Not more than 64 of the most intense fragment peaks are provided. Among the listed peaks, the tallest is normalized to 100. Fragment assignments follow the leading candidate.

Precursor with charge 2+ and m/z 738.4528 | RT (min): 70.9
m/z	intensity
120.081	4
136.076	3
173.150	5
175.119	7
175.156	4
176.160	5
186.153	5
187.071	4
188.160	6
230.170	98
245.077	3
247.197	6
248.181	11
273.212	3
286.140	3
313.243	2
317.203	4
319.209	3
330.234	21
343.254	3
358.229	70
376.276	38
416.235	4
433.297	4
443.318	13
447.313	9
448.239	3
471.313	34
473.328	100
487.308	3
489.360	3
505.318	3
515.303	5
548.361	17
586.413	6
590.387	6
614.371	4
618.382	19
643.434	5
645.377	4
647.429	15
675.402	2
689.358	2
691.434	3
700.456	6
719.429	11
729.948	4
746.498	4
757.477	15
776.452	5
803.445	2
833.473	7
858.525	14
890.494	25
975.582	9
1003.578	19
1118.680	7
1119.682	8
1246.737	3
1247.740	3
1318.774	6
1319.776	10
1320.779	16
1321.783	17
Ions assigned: 376.276 -> y1 +K[+229.1629], 473.328 -> y2 +P, 586.413 -> y3 +L, 643.434 -> y4 +G, 700.456 -> y5 +G, 757.477 -> y6 +G, 858.525 -> y7 +T, 1118.680 -> y9 +IF, 358.229 -> b1 +[+229.1629]-Q, 471.313 -> b2 +I, 618.382 -> b3 +F, 719.429 -> b4 +T, 776.452 -> b5 +G, 833.473 -> b6 +G, 890.494 -> b7 +G, 1003.578 -> b8 +L, 330.234 -> a1, 443.318 -> a2, 590.387 -> a3, 691.434 -> a4, 975.582 -> a8, 120.081 -> Imm-F, 230.170 -> intact tag, 1119.682 -> y9 13C
Matches:
  [+229.1629]-QIFTGGGLPK[+229.1629]	99%
PTMs: a TMT 6/10/11-plex tag on the N-terminus and a TMT 6/10/11-plex tag on K10; Molecular formula: C63[13C]8H116N14[15N]2O17; Theoretical neutral mass: 1474.8913 Da; Explained intensity: 71%; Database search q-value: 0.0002; Organism: Drosophila melanogaster; Neutral mass: 1474.891 Da

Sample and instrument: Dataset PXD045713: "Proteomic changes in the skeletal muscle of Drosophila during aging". Taxonomy: Drosophila melanogaster. Sample details: run type: fraction series; strain: w1118; material: thorax (skeletal muscle), male; mixed conditions: age 1 week and 8 weeks; fraction: 11. Protease for the digest: trypsin. Precursors were fragmented using HCD; instrument: Orbitrap Fusion.